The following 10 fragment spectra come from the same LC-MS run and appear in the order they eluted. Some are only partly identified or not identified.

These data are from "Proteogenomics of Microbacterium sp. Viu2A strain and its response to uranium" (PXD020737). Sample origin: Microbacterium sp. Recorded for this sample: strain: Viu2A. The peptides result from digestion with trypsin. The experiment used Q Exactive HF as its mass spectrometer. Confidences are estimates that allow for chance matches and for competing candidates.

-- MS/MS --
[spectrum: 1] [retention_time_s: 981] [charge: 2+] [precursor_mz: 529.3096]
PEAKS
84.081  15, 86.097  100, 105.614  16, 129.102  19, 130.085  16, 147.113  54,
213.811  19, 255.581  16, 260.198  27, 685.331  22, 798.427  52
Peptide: RNQANTILK
Confidence in the match: fairly high
Identified fragments: immonium L/I = 86.097 | y1 = 147.113 | b7 = 798.427 | y2 = 260.198 | b6 = 685.331 | y1-H2O = 129.102 | y1-NH3 = 130.085 | immonium K-NH3 = 84.081

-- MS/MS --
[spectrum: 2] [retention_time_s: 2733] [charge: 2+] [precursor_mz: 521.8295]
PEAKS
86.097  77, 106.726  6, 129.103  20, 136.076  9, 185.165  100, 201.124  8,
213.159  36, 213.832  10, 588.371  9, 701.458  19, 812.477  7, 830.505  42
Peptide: LVEILEKAK
Confidence in the match: fairly high
Identified fragments: a2 = 185.165 | immonium L/I = 86.097 | y7 = 830.505 | b2 = 213.159 | y1-H2O = 129.103 | y6 = 701.458 | y5 = 588.371 | y2-NH3 = 201.124 | y7-H2O = 812.477

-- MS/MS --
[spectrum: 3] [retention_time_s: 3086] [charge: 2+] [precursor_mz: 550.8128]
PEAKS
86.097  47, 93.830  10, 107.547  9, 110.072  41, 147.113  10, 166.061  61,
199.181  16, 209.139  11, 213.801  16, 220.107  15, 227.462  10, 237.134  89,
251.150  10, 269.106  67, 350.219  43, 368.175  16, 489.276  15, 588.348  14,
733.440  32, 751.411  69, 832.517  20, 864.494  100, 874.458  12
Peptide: VHLYVGSIGR
Confidence in the match: fairly high
Identified fragments: y8 = 864.494 | b2 = 237.134 | y7 = 751.411 | immonium L/I = 86.097 | b3 = 350.219 | immonium H = 110.072 | y5 = 489.276 | y6 = 588.348 | a2 = 209.139 | int. HL = 251.150

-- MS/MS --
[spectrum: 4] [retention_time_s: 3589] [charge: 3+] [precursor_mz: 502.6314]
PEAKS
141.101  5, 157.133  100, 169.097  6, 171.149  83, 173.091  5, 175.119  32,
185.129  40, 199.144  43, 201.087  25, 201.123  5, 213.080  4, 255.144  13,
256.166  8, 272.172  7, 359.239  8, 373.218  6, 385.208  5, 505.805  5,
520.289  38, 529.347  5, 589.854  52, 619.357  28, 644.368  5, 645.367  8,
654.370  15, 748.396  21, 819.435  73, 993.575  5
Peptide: VVEPAPLRDAVIAR
Confidence in the match: high
Identified fragments: a2 = 171.149 | y11(2+) = 589.854 | b2 = 199.144 | y1 = 175.119 | y12(2+) = 654.370 | y3 = 359.239 | y12-H2O(2+) = 645.367 | int. PA = 169.097 | y5 = 529.347 | y6 = 644.368 | y9-NH3 = 993.575 | y9(2+) = 505.805 | int. PA-CO = 141.101
Probable second peptide in the scan: AIAEVFTPR (2+, m/z 502.28): b2 = 185.129 | b3 = 256.166 | y2 = 272.172 | y3 = 373.218 | b4 = 385.208 | y4 = 520.289 | y5 = 619.357 | y6 = 748.396 | y7 = 819.435

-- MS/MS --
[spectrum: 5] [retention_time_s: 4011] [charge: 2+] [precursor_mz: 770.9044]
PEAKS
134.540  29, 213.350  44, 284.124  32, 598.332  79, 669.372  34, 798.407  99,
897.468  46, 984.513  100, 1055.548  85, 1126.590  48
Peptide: DVSLAASVEAPASAPR
Confidence in the match: fairly high
Identified fragments: y10 = 984.513 | y8 = 798.407 | y11 = 1055.548 | y6 = 598.332 | y12 = 1126.590 | y9 = 897.468 | y7 = 669.372 | b3-H2O = 284.124

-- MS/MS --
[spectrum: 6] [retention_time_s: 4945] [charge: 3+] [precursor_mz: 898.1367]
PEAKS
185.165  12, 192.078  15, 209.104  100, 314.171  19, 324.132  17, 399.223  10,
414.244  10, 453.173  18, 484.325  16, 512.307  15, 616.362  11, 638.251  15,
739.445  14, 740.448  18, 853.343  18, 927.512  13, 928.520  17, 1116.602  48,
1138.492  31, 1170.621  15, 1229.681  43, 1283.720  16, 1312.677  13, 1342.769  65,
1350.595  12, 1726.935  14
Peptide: AHDEANSAGIGDLVLINETRPLSATK
Confidence in the match: fairly high
Identified fragments: b2 = 209.104 | y12 = 1342.769 | y10 = 1116.602 | y11 = 1229.681 | b12 = 1138.492 | b4 = 453.173 | b9 = 853.343 | b3 = 324.132 | b6 = 638.251 | y6 = 616.362 | int. IGDL = 399.223
Probable second peptide in the scan: EAIVVLNQSTPGTPLVR (2+, m/z 897.51): b3 = 314.171 | y4 = 484.325 | b5 = 512.307 | y7 = 739.445

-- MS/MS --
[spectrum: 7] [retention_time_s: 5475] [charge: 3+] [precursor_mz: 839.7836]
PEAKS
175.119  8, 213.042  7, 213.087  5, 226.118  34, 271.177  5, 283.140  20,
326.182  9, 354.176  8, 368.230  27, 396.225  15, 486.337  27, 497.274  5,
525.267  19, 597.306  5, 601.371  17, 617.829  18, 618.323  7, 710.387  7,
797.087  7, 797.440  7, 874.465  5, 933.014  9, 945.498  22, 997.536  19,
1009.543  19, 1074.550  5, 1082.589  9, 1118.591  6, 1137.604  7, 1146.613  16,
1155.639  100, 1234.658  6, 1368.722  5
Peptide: GAPGAGLELVERPDPIAGTDDVVIR
Confidence in the match: fairly high
Identified fragments: y11 = 1155.639 | b3 = 226.118 | y4 = 486.337 | y9 = 945.498 | b4 = 283.140 | y18(2+) = 997.536 | int. PGAGLE = 525.267 | y5 = 601.371 | y22(2+) = 1146.613 | int. PGAGL = 396.225 | a5 = 326.182 | y20(2+) = 1082.589 | y17(2+) = 933.014 | b5 = 354.176 | y1 = 175.119 | y8 = 874.465 | y2-NH3 = 271.177 | int. PD = 213.087

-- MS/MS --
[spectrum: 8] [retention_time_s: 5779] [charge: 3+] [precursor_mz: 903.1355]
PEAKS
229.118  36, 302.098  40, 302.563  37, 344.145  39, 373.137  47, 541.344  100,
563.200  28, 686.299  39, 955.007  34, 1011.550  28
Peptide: IDDAAEALIIEGTGQRPETADLVGPR
Confidence in the match: low
Identified fragments: y5 = 541.344 | int. DDAA = 373.137 | int. DDA = 302.098 | b7 = 686.299 | b3 = 344.145 | b2 = 229.118 | y18(2+) = 955.007 | y19(2+) = 1011.550

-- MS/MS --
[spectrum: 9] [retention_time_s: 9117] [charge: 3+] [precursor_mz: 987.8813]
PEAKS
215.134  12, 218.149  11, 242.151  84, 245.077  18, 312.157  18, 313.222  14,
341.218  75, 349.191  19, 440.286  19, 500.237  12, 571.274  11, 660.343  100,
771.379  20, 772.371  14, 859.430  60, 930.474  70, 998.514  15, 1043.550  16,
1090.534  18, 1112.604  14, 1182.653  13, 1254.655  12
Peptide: GLAVVSDDGALIAAIDDALAAQPDVLAKIR
Confidence in the match: low
Identified fragments: b3 = 242.151 | b4 = 341.218 | b5 = 440.286 | int. PDV = 312.157 | b11 = 998.514 | a4 = 313.222

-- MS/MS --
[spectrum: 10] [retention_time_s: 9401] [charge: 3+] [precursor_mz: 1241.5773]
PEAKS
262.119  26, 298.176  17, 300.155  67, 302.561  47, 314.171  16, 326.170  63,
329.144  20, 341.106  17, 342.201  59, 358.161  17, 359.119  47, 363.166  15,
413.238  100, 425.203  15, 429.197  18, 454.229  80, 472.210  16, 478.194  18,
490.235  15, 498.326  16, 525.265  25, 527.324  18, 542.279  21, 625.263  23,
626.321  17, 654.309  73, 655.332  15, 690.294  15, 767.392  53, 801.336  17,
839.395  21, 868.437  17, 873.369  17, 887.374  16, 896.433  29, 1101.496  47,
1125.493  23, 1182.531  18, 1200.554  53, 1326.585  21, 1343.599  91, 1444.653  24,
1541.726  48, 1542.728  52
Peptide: LIDALEDSEDVQNVFTNFDLTPEVQAELENDEA
Confidence in the match: fairly high
Identified fragments: b4 = 413.238 | y12 = 1343.599 | int. PEVQ = 454.229 | int. PEVQAE = 654.309 | int. IDA = 300.155 | int. PEV = 326.170 | b3 = 342.201 | b11 = 1200.554 | b14 13C = 1542.728 | b14 = 1541.726 | b10 = 1101.496 | int. END = 359.119 | int. PEVQA = 525.265 | y13 = 1444.653 | y12-NH3 = 1326.585 | int. QAE = 329.144 | int. DALE = 429.197 | int. TNFD = 478.194 | b11-H2O = 1182.531 | int. LED = 358.161 | int. END-H2O = 341.106 | y7-H2O = 801.336 | int. ALE = 314.171 | int. FTN = 363.166 | y6 = 690.294